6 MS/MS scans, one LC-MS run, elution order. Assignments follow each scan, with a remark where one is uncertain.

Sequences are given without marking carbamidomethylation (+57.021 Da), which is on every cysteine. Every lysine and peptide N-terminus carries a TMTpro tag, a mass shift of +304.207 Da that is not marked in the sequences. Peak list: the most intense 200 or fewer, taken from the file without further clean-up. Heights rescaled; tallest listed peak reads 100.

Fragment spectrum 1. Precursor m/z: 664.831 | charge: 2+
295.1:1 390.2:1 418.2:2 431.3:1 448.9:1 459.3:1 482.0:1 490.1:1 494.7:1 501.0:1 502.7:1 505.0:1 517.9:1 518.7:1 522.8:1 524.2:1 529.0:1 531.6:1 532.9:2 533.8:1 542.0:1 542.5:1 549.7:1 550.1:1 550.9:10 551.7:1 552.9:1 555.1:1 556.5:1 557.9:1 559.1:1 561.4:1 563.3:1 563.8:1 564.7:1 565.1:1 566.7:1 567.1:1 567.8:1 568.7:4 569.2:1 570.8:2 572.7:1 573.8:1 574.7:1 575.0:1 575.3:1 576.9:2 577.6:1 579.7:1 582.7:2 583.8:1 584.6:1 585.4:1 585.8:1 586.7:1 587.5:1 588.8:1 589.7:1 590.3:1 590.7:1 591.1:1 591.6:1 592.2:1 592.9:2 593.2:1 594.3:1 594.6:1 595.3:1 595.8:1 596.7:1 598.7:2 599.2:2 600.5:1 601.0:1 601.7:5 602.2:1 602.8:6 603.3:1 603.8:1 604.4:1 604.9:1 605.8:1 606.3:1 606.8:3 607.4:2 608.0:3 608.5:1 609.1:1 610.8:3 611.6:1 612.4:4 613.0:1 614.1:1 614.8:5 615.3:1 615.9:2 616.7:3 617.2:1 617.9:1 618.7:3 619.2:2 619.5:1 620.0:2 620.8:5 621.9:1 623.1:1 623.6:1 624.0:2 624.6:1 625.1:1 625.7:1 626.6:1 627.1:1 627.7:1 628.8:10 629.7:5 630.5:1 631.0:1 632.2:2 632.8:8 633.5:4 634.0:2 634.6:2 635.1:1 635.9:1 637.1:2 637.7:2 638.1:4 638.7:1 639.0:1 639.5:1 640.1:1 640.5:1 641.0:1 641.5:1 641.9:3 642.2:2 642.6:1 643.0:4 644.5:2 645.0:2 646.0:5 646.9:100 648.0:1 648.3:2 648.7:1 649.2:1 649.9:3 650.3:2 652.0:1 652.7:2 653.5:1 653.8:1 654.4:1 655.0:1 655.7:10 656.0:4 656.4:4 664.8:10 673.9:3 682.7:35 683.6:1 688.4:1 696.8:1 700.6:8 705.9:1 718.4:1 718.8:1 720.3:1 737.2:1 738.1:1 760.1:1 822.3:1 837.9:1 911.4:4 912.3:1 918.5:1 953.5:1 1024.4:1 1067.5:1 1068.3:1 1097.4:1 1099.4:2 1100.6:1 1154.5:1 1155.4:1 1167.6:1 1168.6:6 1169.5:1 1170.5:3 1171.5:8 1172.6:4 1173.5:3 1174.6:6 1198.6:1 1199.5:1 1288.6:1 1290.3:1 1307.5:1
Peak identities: nothing assigned
Possible sequences: unidentified
Precursor neutral mass: 1327.647 Da

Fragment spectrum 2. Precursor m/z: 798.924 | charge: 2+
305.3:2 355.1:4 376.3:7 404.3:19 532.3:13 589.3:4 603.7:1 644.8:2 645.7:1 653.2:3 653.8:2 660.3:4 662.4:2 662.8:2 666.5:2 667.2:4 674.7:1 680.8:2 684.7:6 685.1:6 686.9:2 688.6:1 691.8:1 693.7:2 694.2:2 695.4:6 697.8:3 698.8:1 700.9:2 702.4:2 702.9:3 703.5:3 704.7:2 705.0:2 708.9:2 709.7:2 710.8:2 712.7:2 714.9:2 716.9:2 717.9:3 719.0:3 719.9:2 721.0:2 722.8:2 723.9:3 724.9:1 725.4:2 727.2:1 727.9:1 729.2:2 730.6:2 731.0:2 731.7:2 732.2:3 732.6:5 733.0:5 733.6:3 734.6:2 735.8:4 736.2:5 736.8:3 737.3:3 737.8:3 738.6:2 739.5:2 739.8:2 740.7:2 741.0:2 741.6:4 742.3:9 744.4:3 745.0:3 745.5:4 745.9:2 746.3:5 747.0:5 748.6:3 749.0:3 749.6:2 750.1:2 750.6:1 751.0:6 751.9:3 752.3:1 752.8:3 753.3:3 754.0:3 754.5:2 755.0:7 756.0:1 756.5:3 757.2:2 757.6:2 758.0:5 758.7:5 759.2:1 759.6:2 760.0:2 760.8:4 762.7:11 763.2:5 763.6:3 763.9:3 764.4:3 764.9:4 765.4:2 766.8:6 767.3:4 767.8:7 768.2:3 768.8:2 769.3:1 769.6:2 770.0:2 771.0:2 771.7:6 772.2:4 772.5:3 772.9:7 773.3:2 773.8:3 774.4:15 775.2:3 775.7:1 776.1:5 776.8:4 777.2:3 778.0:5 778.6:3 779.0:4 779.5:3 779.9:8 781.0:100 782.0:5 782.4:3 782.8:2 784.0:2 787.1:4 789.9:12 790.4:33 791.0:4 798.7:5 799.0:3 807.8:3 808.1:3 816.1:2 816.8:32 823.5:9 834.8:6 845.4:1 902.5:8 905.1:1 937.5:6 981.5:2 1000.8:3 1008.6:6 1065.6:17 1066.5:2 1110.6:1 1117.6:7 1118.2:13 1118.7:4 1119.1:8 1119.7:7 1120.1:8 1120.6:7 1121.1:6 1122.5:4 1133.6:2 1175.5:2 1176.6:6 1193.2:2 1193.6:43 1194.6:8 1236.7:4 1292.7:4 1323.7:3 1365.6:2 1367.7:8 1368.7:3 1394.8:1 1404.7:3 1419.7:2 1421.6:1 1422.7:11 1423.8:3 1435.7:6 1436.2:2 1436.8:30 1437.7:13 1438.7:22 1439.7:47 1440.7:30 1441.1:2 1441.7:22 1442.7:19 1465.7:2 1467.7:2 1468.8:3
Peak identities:
y6+: 660.3
y7+: 774.4
y8+: 902.5
y9+: 1065.6
y10+: 1193.6
b1+: 404.3
b2+: 532.3
b3+: 695.4
b4+: 823.5
b5+: 937.5
b6+: 1008.6
b7+: 1122.5
b8+: 1236.7
b9+: 1323.7
b10+: 1422.7
y10-NH3+: 1176.6
a1+: 376.3
p-H2O++: 790.4
y7+ isotope: 775.2
y9+ isotope: 1066.5
y10+ isotope: 1194.6
b10+ isotope: 1423.8
Possible sequences:
#1 VQYQNANNSVR - 0.99
Share of listed intensity explained: 21%
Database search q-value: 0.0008
Precursor neutral mass: 1595.833 Da
Residues whose order the peaks leave open: none

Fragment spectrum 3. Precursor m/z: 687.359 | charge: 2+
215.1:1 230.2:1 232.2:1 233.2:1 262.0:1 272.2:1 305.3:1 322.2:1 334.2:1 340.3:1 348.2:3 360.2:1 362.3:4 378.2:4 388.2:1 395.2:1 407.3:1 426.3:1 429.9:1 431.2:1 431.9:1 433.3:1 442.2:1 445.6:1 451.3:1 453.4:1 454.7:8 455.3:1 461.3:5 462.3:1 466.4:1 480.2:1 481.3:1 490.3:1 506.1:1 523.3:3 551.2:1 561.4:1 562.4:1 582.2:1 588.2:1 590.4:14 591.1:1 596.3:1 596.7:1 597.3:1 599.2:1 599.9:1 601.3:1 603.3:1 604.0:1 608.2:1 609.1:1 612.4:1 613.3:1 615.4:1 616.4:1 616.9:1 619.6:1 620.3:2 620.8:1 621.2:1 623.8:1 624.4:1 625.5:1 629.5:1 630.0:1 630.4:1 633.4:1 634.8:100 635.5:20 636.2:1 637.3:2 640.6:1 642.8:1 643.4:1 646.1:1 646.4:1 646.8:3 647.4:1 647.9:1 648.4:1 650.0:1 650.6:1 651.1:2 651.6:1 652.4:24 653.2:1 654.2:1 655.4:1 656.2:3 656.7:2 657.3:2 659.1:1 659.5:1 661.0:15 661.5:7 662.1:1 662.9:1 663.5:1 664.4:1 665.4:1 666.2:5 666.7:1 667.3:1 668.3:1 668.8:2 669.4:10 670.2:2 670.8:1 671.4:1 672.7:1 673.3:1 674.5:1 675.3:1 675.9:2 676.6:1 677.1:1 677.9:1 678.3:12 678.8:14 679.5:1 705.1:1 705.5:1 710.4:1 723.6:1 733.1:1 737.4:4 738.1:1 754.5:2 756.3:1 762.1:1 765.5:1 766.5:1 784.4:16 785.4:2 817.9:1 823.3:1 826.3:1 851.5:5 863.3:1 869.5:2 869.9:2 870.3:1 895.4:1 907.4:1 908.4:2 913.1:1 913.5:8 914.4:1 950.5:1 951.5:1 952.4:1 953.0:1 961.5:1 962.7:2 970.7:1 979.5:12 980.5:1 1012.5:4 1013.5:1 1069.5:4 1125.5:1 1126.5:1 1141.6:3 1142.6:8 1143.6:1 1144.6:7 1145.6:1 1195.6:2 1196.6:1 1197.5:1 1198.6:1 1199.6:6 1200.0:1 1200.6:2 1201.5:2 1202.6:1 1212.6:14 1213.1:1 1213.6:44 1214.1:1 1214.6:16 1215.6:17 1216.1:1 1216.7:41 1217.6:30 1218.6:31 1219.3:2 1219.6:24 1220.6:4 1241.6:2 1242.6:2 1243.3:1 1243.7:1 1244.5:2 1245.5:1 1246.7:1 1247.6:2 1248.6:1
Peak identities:
y5+: 523.3
y6+: 637.3
y7+: 784.4
y8+: 913.5
y9+: 1012.5
b1+: 362.3
b2+: 461.3
b3+: 590.4
b4+: 737.4
b5+: 851.5
b6+: 908.4
b7+: 979.5
b8+: 1142.6
b9+: 1199.6
y3-NH3+: 378.2
y6-NH3+: 620.3
b7-NH3+: 962.7
p-H2O++: 678.3
b2+ isotope: 462.3
y7+ isotope: 785.4
y8+ isotope: 914.4
b7+ isotope: 980.5
y9+ isotope: 1013.5
b8+ isotope: 1143.6
Possible sequences:
#1 GVEFNGAYGR - 0.99
Share of listed intensity explained: 17%
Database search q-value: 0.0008
Precursor neutral mass: 1372.703 Da
Residues whose order the peaks leave open: none

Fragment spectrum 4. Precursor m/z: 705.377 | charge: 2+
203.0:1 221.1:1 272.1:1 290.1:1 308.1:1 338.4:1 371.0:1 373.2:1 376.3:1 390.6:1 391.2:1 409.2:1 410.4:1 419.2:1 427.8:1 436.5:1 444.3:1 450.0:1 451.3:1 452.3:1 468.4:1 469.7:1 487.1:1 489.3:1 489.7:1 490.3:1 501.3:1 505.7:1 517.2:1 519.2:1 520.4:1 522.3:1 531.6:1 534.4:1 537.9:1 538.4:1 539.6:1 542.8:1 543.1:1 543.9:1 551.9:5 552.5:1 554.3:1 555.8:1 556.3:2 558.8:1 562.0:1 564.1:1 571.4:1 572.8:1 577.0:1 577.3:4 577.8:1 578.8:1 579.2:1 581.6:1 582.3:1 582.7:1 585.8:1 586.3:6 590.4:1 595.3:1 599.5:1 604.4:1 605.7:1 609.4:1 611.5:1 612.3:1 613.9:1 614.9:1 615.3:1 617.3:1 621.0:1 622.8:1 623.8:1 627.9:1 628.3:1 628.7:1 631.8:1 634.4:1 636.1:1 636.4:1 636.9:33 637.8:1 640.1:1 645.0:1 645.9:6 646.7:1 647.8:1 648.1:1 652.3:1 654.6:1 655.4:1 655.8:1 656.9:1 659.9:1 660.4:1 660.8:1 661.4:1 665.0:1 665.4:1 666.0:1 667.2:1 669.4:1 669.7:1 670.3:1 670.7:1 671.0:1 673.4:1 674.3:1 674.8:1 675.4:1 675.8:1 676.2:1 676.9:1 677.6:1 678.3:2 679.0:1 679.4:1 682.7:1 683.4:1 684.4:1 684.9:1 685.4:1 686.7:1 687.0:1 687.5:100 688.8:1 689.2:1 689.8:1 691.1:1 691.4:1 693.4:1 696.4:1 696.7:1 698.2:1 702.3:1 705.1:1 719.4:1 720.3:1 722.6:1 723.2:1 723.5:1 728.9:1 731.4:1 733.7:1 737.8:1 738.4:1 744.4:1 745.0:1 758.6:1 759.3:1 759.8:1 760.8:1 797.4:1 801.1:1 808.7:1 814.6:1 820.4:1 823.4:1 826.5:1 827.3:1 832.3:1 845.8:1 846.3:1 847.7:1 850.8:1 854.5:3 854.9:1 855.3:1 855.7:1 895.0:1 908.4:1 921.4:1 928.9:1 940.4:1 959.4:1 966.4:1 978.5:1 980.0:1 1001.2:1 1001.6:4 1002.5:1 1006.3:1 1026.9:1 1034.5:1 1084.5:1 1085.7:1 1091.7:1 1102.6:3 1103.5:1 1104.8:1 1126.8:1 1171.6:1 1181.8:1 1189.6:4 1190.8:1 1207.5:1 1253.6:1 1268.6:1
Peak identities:
b5+: 854.5
b6+: 1001.6
b7+: 1102.6
b8+: 1189.6
b6+ isotope: 1002.5
b7+ isotope: 1103.5
b8+ isotope: 1190.8
Possible sequences:
#1 ALTTYFTSTT - 0.90
Share of listed intensity explained: 6%
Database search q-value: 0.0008
Precursor neutral mass: 1408.739 Da
Residues whose order the peaks leave open: A1-Y5

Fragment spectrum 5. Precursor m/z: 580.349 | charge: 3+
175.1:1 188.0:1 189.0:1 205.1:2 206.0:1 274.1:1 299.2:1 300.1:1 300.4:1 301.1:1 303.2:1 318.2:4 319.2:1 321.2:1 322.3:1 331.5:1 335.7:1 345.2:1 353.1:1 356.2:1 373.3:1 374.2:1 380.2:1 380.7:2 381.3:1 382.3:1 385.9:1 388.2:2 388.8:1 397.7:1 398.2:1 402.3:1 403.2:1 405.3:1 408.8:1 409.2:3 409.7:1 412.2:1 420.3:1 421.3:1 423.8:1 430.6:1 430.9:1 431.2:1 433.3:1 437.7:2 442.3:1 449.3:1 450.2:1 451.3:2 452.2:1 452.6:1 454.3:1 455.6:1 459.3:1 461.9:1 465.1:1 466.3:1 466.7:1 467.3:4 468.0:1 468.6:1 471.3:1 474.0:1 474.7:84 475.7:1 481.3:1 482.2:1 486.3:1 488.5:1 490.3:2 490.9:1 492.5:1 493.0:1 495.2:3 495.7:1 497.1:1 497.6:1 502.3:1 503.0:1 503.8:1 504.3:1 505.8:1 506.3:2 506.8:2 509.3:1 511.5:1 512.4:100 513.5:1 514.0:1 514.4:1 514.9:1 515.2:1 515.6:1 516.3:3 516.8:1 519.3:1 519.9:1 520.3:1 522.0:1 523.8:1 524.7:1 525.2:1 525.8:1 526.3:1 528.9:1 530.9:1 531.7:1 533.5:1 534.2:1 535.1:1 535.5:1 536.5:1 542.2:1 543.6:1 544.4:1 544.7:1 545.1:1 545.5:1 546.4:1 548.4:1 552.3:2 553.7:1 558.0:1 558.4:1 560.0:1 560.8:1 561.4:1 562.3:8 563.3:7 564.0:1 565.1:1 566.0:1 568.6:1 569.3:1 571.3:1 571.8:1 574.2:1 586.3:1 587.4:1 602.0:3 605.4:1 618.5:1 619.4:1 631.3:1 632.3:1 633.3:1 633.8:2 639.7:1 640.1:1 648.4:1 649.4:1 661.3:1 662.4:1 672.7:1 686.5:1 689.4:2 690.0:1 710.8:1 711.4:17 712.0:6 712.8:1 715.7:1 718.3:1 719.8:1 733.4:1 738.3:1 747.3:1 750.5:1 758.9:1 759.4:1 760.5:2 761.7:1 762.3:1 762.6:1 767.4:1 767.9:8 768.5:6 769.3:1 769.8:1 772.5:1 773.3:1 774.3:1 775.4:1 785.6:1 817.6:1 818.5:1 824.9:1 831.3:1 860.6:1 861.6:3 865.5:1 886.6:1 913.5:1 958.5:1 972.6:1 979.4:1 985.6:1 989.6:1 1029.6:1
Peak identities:
y1+: 205.1
y2+: 318.2
y6++: 490.3
b5+: 760.5
b5++: 380.7
b6++: 409.2
b7++: 437.7
b8++: 495.2
b9++: 711.4
b10++: 767.9
y8-H2O++: 552.3
Possible sequences:
#1 TVLAAGGDKLW - 0.90
Share of listed intensity explained: 13%
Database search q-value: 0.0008
Precursor neutral mass: 1738.025 Da
Residues whose order the peaks leave open: T1-A5

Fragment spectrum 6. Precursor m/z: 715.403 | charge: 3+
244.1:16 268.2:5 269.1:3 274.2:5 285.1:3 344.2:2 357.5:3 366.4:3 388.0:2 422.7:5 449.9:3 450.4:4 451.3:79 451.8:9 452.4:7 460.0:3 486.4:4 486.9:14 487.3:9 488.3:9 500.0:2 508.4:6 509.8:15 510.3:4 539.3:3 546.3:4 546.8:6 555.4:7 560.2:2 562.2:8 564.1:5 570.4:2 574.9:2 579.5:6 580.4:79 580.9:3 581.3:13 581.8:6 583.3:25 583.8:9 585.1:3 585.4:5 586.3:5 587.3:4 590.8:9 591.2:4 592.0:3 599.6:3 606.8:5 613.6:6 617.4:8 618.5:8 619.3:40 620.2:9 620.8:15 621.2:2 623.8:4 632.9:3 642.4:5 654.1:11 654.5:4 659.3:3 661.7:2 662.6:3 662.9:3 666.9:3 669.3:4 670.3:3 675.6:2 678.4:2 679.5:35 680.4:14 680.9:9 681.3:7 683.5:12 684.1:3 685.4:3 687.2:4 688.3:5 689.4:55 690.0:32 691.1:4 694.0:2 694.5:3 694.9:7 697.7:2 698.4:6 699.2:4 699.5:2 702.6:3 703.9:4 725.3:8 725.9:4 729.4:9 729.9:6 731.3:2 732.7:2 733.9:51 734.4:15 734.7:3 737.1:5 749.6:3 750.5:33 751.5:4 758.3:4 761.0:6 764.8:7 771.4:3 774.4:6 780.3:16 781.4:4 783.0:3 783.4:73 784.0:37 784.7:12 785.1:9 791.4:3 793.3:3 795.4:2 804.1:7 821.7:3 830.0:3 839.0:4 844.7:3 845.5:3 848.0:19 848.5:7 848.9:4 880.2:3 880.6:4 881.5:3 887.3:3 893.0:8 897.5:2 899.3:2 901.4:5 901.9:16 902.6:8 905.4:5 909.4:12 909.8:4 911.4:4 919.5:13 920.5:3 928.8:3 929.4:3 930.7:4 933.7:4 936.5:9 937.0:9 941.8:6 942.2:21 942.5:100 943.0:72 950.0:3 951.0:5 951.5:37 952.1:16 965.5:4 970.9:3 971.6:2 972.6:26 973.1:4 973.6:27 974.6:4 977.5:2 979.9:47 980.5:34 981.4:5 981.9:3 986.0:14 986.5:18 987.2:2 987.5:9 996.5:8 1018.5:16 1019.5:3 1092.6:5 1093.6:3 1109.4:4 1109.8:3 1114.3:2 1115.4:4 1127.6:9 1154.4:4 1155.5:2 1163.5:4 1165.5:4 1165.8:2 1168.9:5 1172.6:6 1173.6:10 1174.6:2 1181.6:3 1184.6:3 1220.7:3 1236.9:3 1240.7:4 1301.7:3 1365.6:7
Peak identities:
y3+: 244.1
y8+: 758.3
y9+: 905.4
y12+: 1172.6
b3+: 618.5
b7+: 972.6
b10++: 620.8
b12++: 729.4
b15++: 901.9
b16++: 951.5
b17++: 979.9
b13-H2O++: 784.7
b16-H2O++: 942.2
Possible sequences:
#1 LAELLGAPVAFAQDTVGPA - 0.65
Precursor neutral mass: 2143.187 Da

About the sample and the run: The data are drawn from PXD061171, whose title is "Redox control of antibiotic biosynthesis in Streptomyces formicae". Source species: Streptomyces formicae. Sample conditions: material: whole-cell biomass; medium: SFM agar; time: 5 days growth. The digest was prepared with trypsin. The fragmentation method was CID, and the measurements were made on Orbitrap Eclipse. Low-resolution MS/MS; allow 0.5 m/z on fragment masses.